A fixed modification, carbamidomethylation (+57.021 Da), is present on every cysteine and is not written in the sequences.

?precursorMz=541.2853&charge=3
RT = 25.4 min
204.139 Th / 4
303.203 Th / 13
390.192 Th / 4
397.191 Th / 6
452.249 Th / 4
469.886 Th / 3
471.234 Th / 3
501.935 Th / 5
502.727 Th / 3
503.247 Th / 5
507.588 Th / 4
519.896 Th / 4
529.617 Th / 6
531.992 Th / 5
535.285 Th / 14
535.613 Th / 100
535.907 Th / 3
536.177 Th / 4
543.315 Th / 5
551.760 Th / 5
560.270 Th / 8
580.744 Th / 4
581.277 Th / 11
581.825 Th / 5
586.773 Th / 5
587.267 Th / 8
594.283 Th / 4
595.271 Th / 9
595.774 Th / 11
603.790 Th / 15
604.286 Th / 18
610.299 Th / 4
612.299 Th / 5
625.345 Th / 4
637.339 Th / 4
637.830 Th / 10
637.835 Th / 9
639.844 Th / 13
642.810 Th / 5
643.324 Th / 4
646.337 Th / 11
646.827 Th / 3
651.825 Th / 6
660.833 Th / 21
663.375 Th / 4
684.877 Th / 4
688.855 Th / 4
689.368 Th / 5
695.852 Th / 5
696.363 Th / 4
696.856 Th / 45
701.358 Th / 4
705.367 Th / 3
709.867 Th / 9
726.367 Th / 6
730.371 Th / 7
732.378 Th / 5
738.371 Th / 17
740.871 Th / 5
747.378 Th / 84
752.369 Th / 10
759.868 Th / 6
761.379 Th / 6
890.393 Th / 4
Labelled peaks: 303.20 y3, 503.25 b8²⁺, 535.29 parent-H2O³⁺, 535.61 parent-NH3³⁺, 551.76 b9-NH3²⁺, 560.27 b9²⁺, 581.83 y10²⁺, 595.27 b10-NH3²⁺, 595.77 b10-NH3²⁺+i, 603.79 b10²⁺, 604.29 b10²⁺+i, 651.83 b11-NH3²⁺, 696.86 y12²⁺, 701.36 b12-NH3²⁺, 709.87 b12²⁺, 738.37 b13²⁺, 747.38 y13²⁺
Top hit: KTDDRLEFNSIVGK (secure)
PTMs: none
Calculated mass: 1620.8471 Da
Error: -8.0 ppm
Matched intensity: 58%
Backbone bonds with an ion: 9 of 13
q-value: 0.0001
Precursor neutral mass: 1620.834 Da
Order not shown by the fragments: R5-F8

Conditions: In terms of species, the sample is from Flavobacterium sp. F52. The sample: strain: DSM2064 (UW101); material: whole cells; medium: minimal A medium with glucose. The protease used was trypsin. Instrument | Orbitrap Fusion.